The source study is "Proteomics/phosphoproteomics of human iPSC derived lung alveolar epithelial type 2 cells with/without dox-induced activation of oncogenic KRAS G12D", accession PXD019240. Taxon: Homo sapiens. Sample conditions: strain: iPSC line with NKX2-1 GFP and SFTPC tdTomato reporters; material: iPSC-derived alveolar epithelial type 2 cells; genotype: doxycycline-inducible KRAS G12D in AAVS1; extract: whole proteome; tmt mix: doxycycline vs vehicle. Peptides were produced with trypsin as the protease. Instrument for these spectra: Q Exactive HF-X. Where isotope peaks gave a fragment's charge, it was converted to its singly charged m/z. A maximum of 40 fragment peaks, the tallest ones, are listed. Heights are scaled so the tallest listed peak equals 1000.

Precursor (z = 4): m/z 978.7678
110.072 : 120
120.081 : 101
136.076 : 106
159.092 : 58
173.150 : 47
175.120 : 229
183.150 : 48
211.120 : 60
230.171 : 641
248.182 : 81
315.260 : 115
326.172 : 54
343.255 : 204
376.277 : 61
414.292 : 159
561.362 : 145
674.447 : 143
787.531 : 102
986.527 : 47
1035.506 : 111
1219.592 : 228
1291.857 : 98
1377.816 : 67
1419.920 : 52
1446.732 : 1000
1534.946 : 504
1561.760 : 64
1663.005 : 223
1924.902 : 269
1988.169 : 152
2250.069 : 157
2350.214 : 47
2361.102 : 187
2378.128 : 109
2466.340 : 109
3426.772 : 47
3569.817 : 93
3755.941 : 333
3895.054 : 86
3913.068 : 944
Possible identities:
  (+229.16)-LAFLLFK(+229.16)QDQPIDFSEDARPSPC(+57.02)YQLAQR, probability 0.99
Calculated monoisotopic mass: 3911.0446 Da
Error: -0.6 ppm
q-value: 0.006
Species: Homo sapiens
Fragment assignments: 175.120 is y1, 1035.506 is y8, 1219.592 is y10, 1446.732 is y12, 1561.760 is y13, 1924.902 is y16, 2250.069 is y19, 2378.128 is y20, 3569.817 is y28, 343.255 is b1, 414.292 is b2, 561.362 is b3, 674.447 is b4, 787.531 is b5, 1291.857 is b7, 1419.920 is b8, 1534.946 is b9, 1663.005 is b10, 1988.169 is b13, 2466.340 is b17, 2361.102 is y20-NH3, 315.260 is a1, 326.172 is internal PID, 120.081 is imm. F, 136.076 is imm. Y, 230.171 is whole tag